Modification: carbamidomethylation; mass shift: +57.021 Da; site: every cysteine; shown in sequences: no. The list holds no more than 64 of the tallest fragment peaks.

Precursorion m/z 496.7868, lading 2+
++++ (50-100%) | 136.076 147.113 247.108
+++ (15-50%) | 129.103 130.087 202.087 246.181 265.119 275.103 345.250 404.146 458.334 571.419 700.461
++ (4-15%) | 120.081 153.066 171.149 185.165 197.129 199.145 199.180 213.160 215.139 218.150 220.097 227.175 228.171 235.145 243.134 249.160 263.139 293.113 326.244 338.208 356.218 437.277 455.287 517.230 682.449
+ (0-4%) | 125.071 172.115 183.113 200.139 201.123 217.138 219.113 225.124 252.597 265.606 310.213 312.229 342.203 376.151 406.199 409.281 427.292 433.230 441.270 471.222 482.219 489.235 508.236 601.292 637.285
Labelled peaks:
mz,ion
147.113,y1 +K
246.181,y2 +V
345.250,y3 +V
458.334,y4 +I
571.419,y5 +L
700.461,y6 +E
293.113,b2 +EY
129.103,y1-H2O
130.087,y1-NH3
228.171,y2-H2O
682.449,y6-H2O
275.103,b2-H2O
404.146,b3-H2O
517.230,b4-H2O
265.119,a2
171.149,internal VV-CO
185.165,internal IV-CO
199.145,internal VV
199.180,internal LI-CO
213.160,internal IV
215.139,internal EL-CO
225.124,internal EL-H2O
227.175,internal LI
243.134,internal EL
312.229,internal IVV
326.244,internal LIV
338.208,internal ELI-H2O
356.218,internal ELI
406.199,internal YEL
455.287,internal ELIV
136.076,Y immonium
Ranking:
- EYELIVVK, probability 99%
Modifications: none
Mass error: +0.0 ppm

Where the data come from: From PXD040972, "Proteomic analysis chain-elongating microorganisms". Digestion protease: trypsin. Recorded with HCD fragmentation (instrument: Q Exactive).